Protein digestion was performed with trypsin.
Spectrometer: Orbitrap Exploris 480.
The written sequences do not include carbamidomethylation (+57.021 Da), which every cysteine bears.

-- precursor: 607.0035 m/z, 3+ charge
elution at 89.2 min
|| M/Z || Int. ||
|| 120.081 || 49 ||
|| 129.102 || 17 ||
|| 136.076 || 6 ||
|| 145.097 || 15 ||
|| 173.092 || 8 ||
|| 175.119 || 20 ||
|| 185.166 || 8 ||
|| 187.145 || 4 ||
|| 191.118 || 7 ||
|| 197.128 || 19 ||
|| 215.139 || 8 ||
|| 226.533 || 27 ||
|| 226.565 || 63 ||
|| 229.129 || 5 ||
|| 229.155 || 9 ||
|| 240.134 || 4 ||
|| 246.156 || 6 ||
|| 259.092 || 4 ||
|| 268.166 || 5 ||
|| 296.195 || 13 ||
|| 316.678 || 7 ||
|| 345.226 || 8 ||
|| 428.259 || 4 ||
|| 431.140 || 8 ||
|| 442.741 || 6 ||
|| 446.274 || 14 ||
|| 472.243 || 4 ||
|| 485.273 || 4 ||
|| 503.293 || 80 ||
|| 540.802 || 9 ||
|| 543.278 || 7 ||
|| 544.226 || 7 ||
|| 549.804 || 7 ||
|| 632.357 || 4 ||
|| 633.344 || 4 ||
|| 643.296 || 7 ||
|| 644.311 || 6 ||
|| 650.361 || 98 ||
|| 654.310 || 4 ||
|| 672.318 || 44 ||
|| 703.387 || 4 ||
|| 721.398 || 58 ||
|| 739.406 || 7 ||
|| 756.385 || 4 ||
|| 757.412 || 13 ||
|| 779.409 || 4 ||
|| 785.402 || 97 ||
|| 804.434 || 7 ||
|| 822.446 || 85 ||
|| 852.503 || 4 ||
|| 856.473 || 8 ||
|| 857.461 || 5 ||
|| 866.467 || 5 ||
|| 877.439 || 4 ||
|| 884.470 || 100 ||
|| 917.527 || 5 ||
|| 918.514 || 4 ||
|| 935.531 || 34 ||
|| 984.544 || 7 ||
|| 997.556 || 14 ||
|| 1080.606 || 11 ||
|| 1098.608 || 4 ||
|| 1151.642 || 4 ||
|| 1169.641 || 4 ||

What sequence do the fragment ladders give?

The neutral mass calculated from the precursor m/z 607.0035 and charge 3+ is 1817.989 Da.

y-ion ladder, read starting at the C-terminus, from H2O plus a proton (19.018):
y1 175.119: +156.101 = R
y2 246.156: +71.037 = A
y3 345.226: +99.070 = V
y4 446.274: +101.048 = T
y5 503.293: +57.019 = G
y6 650.361: +147.068 = F
y7 721.398: +71.037 = A
y8 822.446: +101.048 = T
y9 935.531: +113.085 = L/I
From the final y ion to the full peptide (MH+): 883.46 = a stretch that the mass alone does not identify

With a proton (1.007) as the starting point, the b ladder from the N-terminus reads:
b 472.243: +471.236 = a stretch that the mass alone does not identify
b 543.278: +71.035 = A
b 672.318: +129.040 = E
b 785.402: +113.084 = L/I
b 884.470: +99.068 = V
b 997.556: +113.086 = L/I
b 1098.608: +101.052 = T
b 1169.641: +71.033 = A

So far the sequence reads [471.236 Da]AELVLTAFGTVAR, with masses in place of the unread parts. Read L as L or I.

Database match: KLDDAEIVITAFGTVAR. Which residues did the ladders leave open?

471.236 Da is KLDD, whose residues add up to 471.233.
The whole peptide comes to 1817.989 Da, against 1817.989 measured.

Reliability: very strong, 99%
Fragment annotation:
175.119,y1
246.156,y2
345.226,y3
446.274,y4
503.293,y5
650.361,y6
721.398,y7
822.446,y8
935.531,y9
472.243,b4
543.278,b5
672.318,b6
785.402,b7
884.470,b8
442.741,b8^2+
997.556,b9
1098.608,b10
549.804,b10^2+
1169.641,b11
229.129,y2-NH3
428.259,y4-H2O
632.357,y6-H2O
633.344,y6-NH3
316.678,y6-H2O^2+
703.387,y7-H2O
804.434,y8-H2O
917.527,y9-H2O
918.514,y9-NH3
654.310,b6-H2O
866.467,b8-H2O
1080.606,b10-H2O
540.802,b10-H2O^2+
1151.642,b11-H2O
757.412,a7
856.473,a8
145.097,internal-TA-CO
173.092,internal-TA
187.145,internal-IT-CO
197.128,internal-IT-H2O
215.139,internal-IT
431.140,internal-DDAE
120.081,imm(F)